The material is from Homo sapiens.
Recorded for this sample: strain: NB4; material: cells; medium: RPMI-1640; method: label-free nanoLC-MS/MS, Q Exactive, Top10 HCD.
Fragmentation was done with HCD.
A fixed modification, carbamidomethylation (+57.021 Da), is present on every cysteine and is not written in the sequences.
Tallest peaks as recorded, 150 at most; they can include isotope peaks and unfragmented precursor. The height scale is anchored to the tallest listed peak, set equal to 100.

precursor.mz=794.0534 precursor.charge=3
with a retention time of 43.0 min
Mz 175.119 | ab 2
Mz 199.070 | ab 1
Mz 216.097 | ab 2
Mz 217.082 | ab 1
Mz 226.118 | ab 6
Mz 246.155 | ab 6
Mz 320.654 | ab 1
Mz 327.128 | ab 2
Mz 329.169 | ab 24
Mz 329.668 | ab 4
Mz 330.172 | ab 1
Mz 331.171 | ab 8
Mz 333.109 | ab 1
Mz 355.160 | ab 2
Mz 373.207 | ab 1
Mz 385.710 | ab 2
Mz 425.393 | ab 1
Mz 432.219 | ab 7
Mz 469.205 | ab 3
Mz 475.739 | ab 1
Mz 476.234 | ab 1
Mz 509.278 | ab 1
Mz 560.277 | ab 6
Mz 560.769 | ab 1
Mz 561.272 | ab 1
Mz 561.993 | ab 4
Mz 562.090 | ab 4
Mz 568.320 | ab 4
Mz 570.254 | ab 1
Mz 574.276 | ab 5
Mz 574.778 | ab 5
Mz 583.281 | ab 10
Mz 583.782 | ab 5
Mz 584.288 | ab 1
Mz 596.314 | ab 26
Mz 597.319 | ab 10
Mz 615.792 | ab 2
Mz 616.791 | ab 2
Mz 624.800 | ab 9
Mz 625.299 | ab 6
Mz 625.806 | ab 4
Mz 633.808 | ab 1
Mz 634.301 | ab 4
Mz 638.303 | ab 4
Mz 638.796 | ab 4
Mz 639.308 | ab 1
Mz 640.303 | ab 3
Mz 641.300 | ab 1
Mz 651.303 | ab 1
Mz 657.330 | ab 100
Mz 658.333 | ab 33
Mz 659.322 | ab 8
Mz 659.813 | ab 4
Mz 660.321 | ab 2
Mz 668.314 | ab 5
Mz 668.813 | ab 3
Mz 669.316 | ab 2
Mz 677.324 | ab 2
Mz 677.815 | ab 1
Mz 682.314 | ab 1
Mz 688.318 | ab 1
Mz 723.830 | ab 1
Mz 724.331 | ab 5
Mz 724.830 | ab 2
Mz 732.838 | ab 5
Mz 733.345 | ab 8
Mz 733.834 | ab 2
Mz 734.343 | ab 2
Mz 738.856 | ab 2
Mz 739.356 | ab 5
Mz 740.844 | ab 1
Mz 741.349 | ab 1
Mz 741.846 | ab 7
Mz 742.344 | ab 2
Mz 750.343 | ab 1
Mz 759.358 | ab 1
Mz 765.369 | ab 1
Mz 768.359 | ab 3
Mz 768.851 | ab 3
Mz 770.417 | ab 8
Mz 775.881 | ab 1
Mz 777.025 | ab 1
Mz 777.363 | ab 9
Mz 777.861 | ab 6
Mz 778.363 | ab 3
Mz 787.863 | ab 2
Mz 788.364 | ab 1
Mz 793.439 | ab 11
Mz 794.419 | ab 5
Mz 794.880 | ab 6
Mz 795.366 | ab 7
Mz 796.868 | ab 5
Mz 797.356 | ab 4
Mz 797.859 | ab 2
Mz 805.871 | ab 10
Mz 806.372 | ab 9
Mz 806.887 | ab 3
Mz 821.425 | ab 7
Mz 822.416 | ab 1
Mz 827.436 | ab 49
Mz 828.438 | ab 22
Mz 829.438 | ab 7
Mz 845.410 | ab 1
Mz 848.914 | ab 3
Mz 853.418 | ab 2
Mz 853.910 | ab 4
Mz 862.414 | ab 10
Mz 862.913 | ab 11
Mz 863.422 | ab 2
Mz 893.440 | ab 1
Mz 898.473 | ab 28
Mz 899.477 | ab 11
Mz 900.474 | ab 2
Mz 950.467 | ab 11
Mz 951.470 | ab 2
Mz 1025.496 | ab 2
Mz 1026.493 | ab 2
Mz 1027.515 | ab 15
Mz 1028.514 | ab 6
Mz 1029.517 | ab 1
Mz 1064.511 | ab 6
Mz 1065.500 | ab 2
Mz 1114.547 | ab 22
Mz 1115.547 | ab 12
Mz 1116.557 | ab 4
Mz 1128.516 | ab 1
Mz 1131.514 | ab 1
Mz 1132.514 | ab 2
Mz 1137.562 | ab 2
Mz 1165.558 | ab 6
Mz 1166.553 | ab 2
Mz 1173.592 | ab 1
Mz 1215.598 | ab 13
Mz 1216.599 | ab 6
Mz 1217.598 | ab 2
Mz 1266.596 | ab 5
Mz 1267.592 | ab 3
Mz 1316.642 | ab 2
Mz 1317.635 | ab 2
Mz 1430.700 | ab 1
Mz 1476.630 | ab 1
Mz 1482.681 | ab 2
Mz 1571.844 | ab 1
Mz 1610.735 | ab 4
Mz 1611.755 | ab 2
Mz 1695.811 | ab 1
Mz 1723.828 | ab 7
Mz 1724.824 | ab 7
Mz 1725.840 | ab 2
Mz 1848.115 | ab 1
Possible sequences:
#1 SSRPPAPQENTTSEAGLPQGEAR 0.99
Modified residues: none; Elemental formula: C97H158N32O38; Calculated mass: 2379.1415 Da; Bonds covered: 16 of 22; Protein match: RNA-binding protein Raly (RALY, Q9UKM9); Residues: 252-274; Organism: Homo sapiens
Fragment assignments: y1 175.119 | y2 246.155 | y4 432.219 | y5 560.277 | y6 657.330 | y6++ 329.169 | y7 770.417 | y7++ 385.710 | y8 827.436 | y9 898.473 | y10 1027.515 | y11 1114.547 | y12 1215.598 | y13 1316.642 | y20++ 1025.496 | b3 331.171 | b6 596.314 | b8 821.425 | b9 950.467 | b9++ 475.739 | b10 1064.511 | b11 1165.558 | b11++ 583.281 | b12 1266.596 | b12++ 633.808 | b13++ 677.324 | b14 1482.681 | b14++ 741.846 | b15++ 777.363 | b16 1610.735 | b16++ 805.871 | b17 1723.828 | b17++ 862.414 | y6-NH3 640.303 | y6-NH3++ 320.654 | b11-H2O++ 574.276 | b12-H2O++ 624.800 | b13-H2O++ 668.314 | b14-H2O++ 732.838 | b15-H2O++ 768.359 | b15-NH3++ 768.851 | b16-H2O++ 796.868 | b16-NH3++ 797.356 | a6 568.320 | a11 1137.562 | internal-SE-H2O 199.070 | internal-NT 216.097 | internal-SE 217.082 | internal-PQ 226.118 | internal-PQE 355.160 | internal-PQEN 469.205 | internal-PQENT 570.254 | y6++ isotope 329.668 | y6++ 2nd isotope 330.172 | b11-H2O++ isotope 574.778 | b11++ isotope 583.782 | b11++ 2nd isotope 584.288 | b6 isotope 597.319 | b12-H2O++ isotope 625.299 | b12-H2O++ 2nd isotope 625.806 | y6-NH3 isotope 641.300 | y6 isotope 658.333 | b13-H2O++ isotope 668.813 | b13-H2O++ 2nd isotope 669.316 | b14-H2O++ isotope 733.345 | b14++ isotope 742.344 | b15++ isotope 777.861 | b15++ 2nd isotope 778.363 | b16-NH3++ isotope 797.859 | b16++ isotope 806.372 | y8 isotope 828.438 | y8 2nd isotope 829.438 | b17++ isotope 862.913 | b17++ 2nd isotope 863.422 | y9 isotope 899.477 | y9 2nd isotope 900.474 | b9 isotope 951.470 | y10 isotope 1028.514 | y10 2nd isotope 1029.517 | y11 isotope 1115.547 | y11 2nd isotope 1116.557 | b11 isotope 1166.553 | y12 isotope 1216.599 | y12 2nd isotope 1217.598 | b12 isotope 1267.592 | y13 isotope 1317.635 | b17 isotope 1724.824 | b17 2nd isotope 1725.840